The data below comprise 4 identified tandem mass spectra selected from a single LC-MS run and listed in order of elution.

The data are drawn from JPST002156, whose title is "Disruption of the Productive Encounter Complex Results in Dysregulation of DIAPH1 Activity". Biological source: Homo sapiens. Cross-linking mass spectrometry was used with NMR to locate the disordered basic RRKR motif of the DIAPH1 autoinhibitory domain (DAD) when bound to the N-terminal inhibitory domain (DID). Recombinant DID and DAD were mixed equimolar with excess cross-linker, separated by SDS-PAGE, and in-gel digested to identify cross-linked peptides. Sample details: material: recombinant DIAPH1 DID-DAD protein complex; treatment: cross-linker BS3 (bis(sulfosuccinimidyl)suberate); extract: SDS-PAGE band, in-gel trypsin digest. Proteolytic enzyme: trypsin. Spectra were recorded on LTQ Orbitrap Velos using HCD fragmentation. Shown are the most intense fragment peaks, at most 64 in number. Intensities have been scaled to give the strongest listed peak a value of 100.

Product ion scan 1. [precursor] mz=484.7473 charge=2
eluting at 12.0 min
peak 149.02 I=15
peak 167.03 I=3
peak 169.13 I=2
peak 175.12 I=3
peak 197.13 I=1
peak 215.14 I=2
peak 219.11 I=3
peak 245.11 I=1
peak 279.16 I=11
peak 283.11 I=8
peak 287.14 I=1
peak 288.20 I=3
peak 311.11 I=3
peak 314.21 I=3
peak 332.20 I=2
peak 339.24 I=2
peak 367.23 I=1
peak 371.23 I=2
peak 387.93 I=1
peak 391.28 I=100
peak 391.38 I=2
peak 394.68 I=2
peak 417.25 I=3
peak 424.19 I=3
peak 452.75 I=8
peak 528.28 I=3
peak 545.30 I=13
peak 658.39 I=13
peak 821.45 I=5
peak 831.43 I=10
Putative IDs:
1. M(ox)YIQELR	99%
Theoretical neutral mass: 967.4797 Da
Source protein: Protein diaphanous homolog 1 (DIAPH1, O60610)
Peak identities: y1 = 175.12, a2 = 283.11, y2 = 288.20, b2 = 311.11, y3 = 417.25, b3 = 424.19, p-CH4SO^2+ = 452.75, y4-NH3 = 528.28, y4 = 545.30, y5 = 658.39, y6 = 821.45

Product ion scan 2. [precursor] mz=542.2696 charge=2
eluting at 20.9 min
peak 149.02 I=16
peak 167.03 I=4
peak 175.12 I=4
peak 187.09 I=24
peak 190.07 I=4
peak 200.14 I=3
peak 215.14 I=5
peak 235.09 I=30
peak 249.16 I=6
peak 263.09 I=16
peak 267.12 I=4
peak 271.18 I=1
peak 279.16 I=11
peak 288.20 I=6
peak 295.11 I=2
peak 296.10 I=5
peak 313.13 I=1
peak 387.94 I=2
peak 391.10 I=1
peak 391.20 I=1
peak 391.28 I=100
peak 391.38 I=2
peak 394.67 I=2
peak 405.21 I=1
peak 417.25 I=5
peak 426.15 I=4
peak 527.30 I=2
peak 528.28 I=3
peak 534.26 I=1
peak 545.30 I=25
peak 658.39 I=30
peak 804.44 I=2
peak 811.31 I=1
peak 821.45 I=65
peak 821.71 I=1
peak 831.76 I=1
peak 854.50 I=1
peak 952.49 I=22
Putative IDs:
1. MMYIQELR	99%
Theoretical neutral mass: 1082.5253 Da
Source protein: Protein diaphanous homolog 1 (DIAPH1, O60610)
Peak identities: y1 = 175.12, a2 = 235.09, b2 = 263.09, internal MY-CO = 267.12, y2-NH3 = 271.18, y2 = 288.20, internal MY = 295.11, internal YIQ = 405.21, y3 = 417.25, b3 = 426.15, y4-H2O = 527.30, y4-NH3 = 528.28, internal YIQE = 534.26, y4 = 545.30, y5 = 658.39, y6 = 821.45, y7 = 952.49

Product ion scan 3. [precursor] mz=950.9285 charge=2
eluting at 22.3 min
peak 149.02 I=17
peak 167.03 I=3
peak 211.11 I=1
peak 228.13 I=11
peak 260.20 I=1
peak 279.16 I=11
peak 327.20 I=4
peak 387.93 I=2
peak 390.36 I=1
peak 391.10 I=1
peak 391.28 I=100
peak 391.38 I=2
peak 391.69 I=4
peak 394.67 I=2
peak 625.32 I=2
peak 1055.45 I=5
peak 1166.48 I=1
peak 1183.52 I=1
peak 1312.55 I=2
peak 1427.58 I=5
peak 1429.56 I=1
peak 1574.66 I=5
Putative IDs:
1. LNVFDEQGEEDSYDLK	99%
Theoretical neutral mass: 1899.8374 Da
Source protein: Protein diaphanous homolog 1 (DIAPH1, O60610)
Peak identities: b2-NH3 = 211.11, b2 = 228.13, y2 = 260.20, b3 = 327.20, y5 = 625.32, y9 = 1055.45, y10-NH3 = 1166.48, y10 = 1183.52, y11 = 1312.55, y12 = 1427.58, y13 = 1574.66

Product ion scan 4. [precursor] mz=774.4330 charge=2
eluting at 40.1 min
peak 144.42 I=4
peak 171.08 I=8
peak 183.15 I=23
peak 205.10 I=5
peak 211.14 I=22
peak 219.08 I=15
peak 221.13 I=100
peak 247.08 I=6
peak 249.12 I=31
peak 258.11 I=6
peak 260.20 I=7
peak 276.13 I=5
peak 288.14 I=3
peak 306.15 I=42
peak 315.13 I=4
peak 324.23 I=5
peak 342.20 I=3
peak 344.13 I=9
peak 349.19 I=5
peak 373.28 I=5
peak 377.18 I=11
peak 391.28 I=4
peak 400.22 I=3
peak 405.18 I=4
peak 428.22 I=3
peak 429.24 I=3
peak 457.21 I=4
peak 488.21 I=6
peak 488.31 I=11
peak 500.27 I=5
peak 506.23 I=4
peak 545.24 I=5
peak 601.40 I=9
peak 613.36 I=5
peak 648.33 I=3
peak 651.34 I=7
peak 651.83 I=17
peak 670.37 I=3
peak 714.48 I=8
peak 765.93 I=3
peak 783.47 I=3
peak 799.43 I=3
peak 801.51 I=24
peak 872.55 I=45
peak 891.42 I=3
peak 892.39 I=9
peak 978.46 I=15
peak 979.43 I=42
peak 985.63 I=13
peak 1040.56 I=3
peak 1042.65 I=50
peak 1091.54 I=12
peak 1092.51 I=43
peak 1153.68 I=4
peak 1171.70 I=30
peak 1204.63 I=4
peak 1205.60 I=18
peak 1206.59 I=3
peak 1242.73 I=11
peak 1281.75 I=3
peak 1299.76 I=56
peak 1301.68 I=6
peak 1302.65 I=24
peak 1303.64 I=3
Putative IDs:
1. TFGAEGLASLLDILK	90%
Theoretical neutral mass: 1546.8607 Da
Source protein: Protein diaphanous homolog 1 (DIAPH1, O60610)
Peak identities: internal FG = 205.10, a2 = 221.13, b2 = 249.12, internal GAE = 258.11, y2 = 260.20, internal FGA = 276.13, b3-H2O = 288.14, b3 = 306.15, internal GAEG = 315.13, internal LLD = 342.20, a4 = 349.19, y3 = 373.28, b4 = 377.18, internal FGAE = 405.18, internal SLLD = 429.24, b5-H2O = 488.21, y4 = 488.31, b5 = 506.23, b6-H2O = 545.24, y5 = 601.40, y12-NH3^2+ = 613.36, y6 = 714.48, p-NH3^2+ = 765.93, y7 = 801.51, y8 = 872.55, y9 = 985.63, y10 = 1042.65, y11-H2O = 1153.68, y11 = 1171.70, y12 = 1242.73, y13-H2O = 1281.75, y13 = 1299.76